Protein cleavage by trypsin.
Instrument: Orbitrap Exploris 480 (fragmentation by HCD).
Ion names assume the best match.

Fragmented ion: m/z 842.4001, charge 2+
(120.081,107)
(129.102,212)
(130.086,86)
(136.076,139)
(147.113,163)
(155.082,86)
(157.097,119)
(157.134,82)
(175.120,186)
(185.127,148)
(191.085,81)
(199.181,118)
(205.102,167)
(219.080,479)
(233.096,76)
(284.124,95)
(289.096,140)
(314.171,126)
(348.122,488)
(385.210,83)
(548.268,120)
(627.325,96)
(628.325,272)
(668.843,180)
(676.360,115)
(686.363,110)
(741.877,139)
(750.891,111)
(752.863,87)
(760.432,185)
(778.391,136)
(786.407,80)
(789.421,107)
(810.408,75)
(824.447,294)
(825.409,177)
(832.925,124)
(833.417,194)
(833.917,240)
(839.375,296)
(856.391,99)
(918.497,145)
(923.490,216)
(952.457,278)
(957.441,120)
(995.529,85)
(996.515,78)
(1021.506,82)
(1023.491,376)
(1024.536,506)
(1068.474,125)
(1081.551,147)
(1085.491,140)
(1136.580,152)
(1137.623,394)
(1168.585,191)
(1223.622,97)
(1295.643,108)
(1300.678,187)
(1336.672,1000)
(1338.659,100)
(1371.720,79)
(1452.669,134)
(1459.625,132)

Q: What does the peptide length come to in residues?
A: It has 15 residues.

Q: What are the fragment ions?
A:
y1	175.12
y6	676.36
y8	918.50
y9	1081.55
y10	1168.59
y12	1336.67
y12²⁺	668.84
b2	219.08
b3	348.12
b2-CH4SO	155.08
b3-CH4SO	284.12
a2	191.09
imm Y	136.08

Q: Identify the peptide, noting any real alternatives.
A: M(ox)AEPASYELTESIAR
Posterior probability: 99%
Not ruled out: n/a
Likely also present: IAEAYLTYAEASVRK, charge 2, m/z 842.95; its peaks: y1 147.11, b2 185.13, b3 314.17, b4 385.21, b5 548.27, y7 760.43, y8 923.49, y9 1024.54, y10 1137.62, y12 1371.72